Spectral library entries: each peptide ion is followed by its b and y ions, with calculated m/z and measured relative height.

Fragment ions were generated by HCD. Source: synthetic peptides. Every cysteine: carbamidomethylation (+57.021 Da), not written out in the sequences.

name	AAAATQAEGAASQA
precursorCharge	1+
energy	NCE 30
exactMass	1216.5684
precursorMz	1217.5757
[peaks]
(771.363; 100.0) [b9]
(585.299; 94.0) [b7]
(842.400; 88.0) [b10]
(514.262; 74.0) [b6]
(285.156; 56.0) [b4]
(714.342; 55.0) [b8]
(633.284; 44.0) [y7]
(386.203; 35.0) [b5]
(913.437; 33.0) [b11]
(214.119; 31.0) [b3]
(704.321; 24.0) [y8]
$$$$

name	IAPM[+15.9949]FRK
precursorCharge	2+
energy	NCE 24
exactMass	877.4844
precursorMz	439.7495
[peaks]
(347.689; 100.0) [y5^2]
(694.370; 23.0) [y5]
(383.207; 14.0) [y6^2]
(185.128; 12.0) [b2]
(765.408; 2.0) [y6]
(450.282; 1.0) [y3]
(597.318; 1.0) [y4]
$$$$

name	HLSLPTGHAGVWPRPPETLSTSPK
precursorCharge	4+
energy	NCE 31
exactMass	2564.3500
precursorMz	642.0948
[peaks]
(706.388; 100.0) [b7]
(705.704; 97.1) [y20^3]
(251.150; 88.6) [b2]
(862.452; 87.2) [y8]
(826.444; 82.9) [y15^2]
(244.166; 75.7) [y2]
(861.962; 70.0) [y16^2]
(422.227; 62.8) [b8^2]
(772.410; 38.6) [y22^3]
(748.399; 32.9) [y13^2]
(655.359; 28.6) [y12^2]
(457.746; 25.7) [b9^2]
(486.257; 24.3) [b10^2]
(1058.053; 24.3) [y20^2]
(810.104; 21.4) [y23^3]
(535.791; 20.0) [b11^2]
(959.504; 18.6) [y9]
(451.266; 17.1) [b4]
(620.664; 17.1) [y17^3]
(147.113; 15.7) [y1]
(743.399; 14.3) [y21^3]
(797.933; 12.9) [y14^2]
(331.198; 11.4) [y3]
(338.182; 11.4) [b3]
(639.671; 10.0) [y18^3]
(645.339; 10.0) [b18^3]
(959.003; 10.0) [y18^2]
(1056.557; 10.0) [y10]
(528.782; 8.6) [y10^2]
(536.292; 8.6) [b15^3]
(1009.526; 8.6) [y19^2]
(628.830; 7.1) [b12^2]
(733.409; 7.1) [y7]
(683.034; 5.7) [b19^3]
(712.045; 5.7) [b20^3]
(930.492; 5.7) [y17^2]
(519.277; 4.3) [y5]
(649.367; 4.3) [b6]
(673.353; 4.3) [y19^3]
(677.357; 4.3) [b13^2]
(755.407; 4.3) [b14^2]
(843.447; 4.3) [b8]
(1024.047; 4.3) [b19^2]
(745.727; 2.9) [b21^3]
$$$$

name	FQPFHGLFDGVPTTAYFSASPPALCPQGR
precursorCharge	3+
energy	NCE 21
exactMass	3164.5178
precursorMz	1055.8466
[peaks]
(995.509; 100.0) [y9]
(498.258; 74.0) [y9^2]
(1086.015; 37.0) [b20^2]
(1082.541; 35.0) [y10]
(1245.605; 23.0) [b11]
(457.252; 16.0) [y4]
(963.465; 15.0) [b17^2]
(1240.610; 14.0) [y12]
(960.967; 13.0) [y18^2]
(1153.578; 13.0) [y11]
(889.930; 12.0) [b16^2]
(898.456; 12.0) [y8]
(617.282; 11.0) [y5]
(1042.499; 11.0) [b19^2]
(541.774; 8.0) [y10^2]
(1006.981; 8.0) [b18^2]
(1387.679; 8.0) [y13]
(808.399; 6.0) [b15^2]
(730.366; 4.0) [y6]
(232.140; 3.0) [y2]
(1010.501; 3.0) [y19^2]
(1275.129; 3.0) [b24^2]
(1355.144; 3.0) [b25^2]
(1615.790; 3.0) [b15]
(175.119; 2.0) [y1]
(276.134; 2.0) [b2]
(772.880; 2.0) [b14^2]
(974.488; 2.0) [b8]
(1096.526; 2.0) [y21^2]
(1134.542; 2.0) [b21^2]
(1342.658; 2.0) [b12]
(1550.742; 2.0) [y14]
(1778.854; 2.0) [b16]
(1089.515; 1.0) [b9]
$$$$

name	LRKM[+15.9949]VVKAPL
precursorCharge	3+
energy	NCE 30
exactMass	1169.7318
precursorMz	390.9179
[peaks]
(229.155; 100.0) [y2]
(471.799; 62.0) [b8^2]
(398.287; 42.0) [b3]
(300.192; 22.0) [y3]
(428.287; 18.0) [y4]
(436.281; 14.0) [b7^2]
(527.355; 13.0) [y5]
(273.165; 11.0) [b4^2]
(322.699; 11.0) [b5^2]
(529.331; 9.0) [y9^2]
(270.192; 8.0) [b2]
(520.326; 8.0) [b9^2]
(743.460; 8.0) [b6]
(132.102; 7.0) [y1]
(545.323; 7.0) [b4]
(372.233; 6.0) [b6^2]
(644.391; 6.0) [b5]
(451.281; 3.0) [y8^2]
(626.424; 3.0) [y6]
(199.647; 2.0) [b3^2]
$$$$

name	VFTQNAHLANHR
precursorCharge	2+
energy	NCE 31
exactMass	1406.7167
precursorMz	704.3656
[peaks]
(581.297; 100.0) [y10^2]
(747.401; 94.0) [y6]
(932.481; 75.0) [y8]
(497.258; 72.0) [y4]
(610.342; 67.0) [y5]
(818.438; 57.0) [y7]
(175.119; 47.0) [y1]
(654.831; 47.0) [y11^2]
(247.144; 46.0) [b2]
(1161.587; 43.0) [y10]
(1060.540; 29.0) [y9]
(426.221; 25.0) [y3]
(312.178; 21.0) [y2]
(798.389; 17.0) [b7]
(466.744; 15.0) [y8^2]
(530.773; 15.0) [y9^2]
(348.192; 13.0) [b3]
(911.473; 13.0) [b8]
(661.330; 12.0) [b6]
(374.204; 10.0) [y6^2]
(982.510; 10.0) [b9]
(1096.553; 7.0) [b10]
(1233.612; 6.0) [b11]
(409.723; 5.0) [y7^2]
(590.293; 4.0) [b5]
(1308.656; 3.0) [y11]
(476.250; 2.0) [b4]
$$$$

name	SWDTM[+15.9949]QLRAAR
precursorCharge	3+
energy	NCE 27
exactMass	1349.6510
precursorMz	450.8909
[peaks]
(539.277; 100.0) [y9^2]
(481.764; 21.0) [y8^2]
(274.119; 15.0) [b2]
(632.317; 6.0) [y10^2]
(431.240; 3.0) [y7^2]
(175.119; 2.0) [y1]
(357.722; 2.0) [y6^2]
(389.146; 1.0) [b3]
$$$$

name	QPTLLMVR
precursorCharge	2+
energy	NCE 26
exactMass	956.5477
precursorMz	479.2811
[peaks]
(518.312; 100.0) [y4]
(405.228; 78.0) [y3]
(732.444; 51.0) [y6]
(274.187; 19.0) [y2]
(631.396; 18.0) [y5]
(175.119; 15.0) [y1]
(415.252; 5.0) [y7^2]
(366.725; 3.0) [y6^2]
(783.443; 3.0) [b7]
(316.202; 2.0) [y5^2]
(829.496; 2.0) [y7]
$$$$

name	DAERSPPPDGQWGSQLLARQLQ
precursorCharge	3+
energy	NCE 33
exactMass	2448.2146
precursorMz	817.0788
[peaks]
(147.076; 100.0) [y1]
(1150.512; 38.0) [b11]
(965.432; 36.0) [b9]
(728.441; 28.0) [y6]
(559.247; 27.0) [b5]
(615.357; 24.0) [y5]
(260.160; 21.0) [y2]
(1113.637; 20.0) [y10]
(841.525; 19.0) [y7]
(1095.538; 18.0) [b20^2]
(377.180; 16.0) [b7^2]
(472.215; 14.0) [b4]
(668.799; 14.0) [b12^2]
(1022.454; 14.0) [b10]
(328.654; 13.0) [b6^2]
(544.320; 12.0) [y4]
(697.310; 12.0) [b13^2]
(1031.509; 12.0) [b19^2]
(969.584; 10.0) [y8]
(1299.717; 9.0) [y11]
(187.071; 7.0) [b2]
(945.995; 7.0) [y17^2]
(575.760; 6.0) [b11^2]
(656.300; 6.0) [b6]
(861.398; 6.0) [b16^2]
(1152.080; 6.0) [b21^2]
(425.706; 5.0) [b8^2]
(483.220; 5.0) [b9^2]
$$$$

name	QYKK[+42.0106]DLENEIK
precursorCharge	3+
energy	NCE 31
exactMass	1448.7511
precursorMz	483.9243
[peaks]
(632.325; 100.0) [y5]
(503.282; 82.0) [y4]
(260.197; 77.0) [y2]
(147.113; 76.0) [y1]
(745.409; 33.0) [y6]
(420.224; 23.0) [b3]
(579.822; 23.0) [y9^2]
(860.436; 20.0) [y7]
(1030.542; 13.0) [y8]
(389.239; 11.0) [y3]
(661.354; 11.0) [y10^2]
(705.357; 10.0) [b5]
$$$$

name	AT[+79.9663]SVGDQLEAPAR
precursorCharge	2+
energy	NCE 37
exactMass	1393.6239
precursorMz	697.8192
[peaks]
(956.480; 100.0) [y9]
(414.246; 44.0) [y4]
(543.289; 38.0) [y5]
(784.431; 38.0) [y7]
(656.373; 32.0) [y6]
(175.119; 28.0) [y1]
(343.209; 27.0) [y3]
(1055.548; 20.0) [y10]
(899.458; 18.0) [y8]
(1142.580; 12.0) [y11]
$$$$

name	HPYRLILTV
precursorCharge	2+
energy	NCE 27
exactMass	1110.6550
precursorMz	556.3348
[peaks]
(974.603; 100.0) [y8]
(110.071; 58.0) [imm H]
(487.805; 36.0) [y8^2]
(497.795; 35.0) [b8^2]
(877.551; 21.0) [y7]
(447.271; 20.0) [b7^2]
(235.119; 19.0) [b2]
(219.134; 18.0) [y2]
(893.536; 14.0) [b7]
(390.729; 11.0) [b6^2]
(780.452; 7.0) [b6]
(118.086; 3.0) [y1]
(332.218; 3.0) [y3]
(667.367; 2.0) [b5]
(714.487; 2.0) [y6]
(994.583; 2.0) [b8]
$$$$

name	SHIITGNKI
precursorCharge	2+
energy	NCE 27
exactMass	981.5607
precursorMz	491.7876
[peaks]
(225.098; 100.0) [b2]
(338.182; 55.0) [b3]
(758.477; 54.0) [y7]
(645.393; 38.0) [y6]
(532.309; 18.0) [y5]
(451.266; 15.0) [b4]
(448.272; 10.0) [y8^2]
(723.378; 10.0) [b7]
(552.314; 9.0) [b5]
(260.197; 8.0) [y2]
(431.261; 7.0) [y4]
(851.473; 6.0) [b8]
(609.336; 5.0) [b6]
(132.102; 4.0) [y1]
(426.240; 3.0) [b8^2]
$$$$

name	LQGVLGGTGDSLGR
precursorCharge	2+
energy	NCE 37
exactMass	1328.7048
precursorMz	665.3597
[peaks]
(819.396; 100.0) [y9]
(932.480; 93.0) [y10]
(1088.569; 71.0) [y12]
(299.171; 56.0) [b3]
(242.150; 51.0) [b2]
(432.257; 50.0) [y4]
(762.374; 23.0) [y8]
(604.305; 11.0) [y6]
(1031.548; 11.0) [y11]
(398.240; 10.0) [b4]
(175.119; 7.0) [y1]
(705.353; 7.0) [y7]
(232.140; 5.0) [y2]
(345.224; 3.0) [y3]
(547.283; 2.0) [y5]
$$$$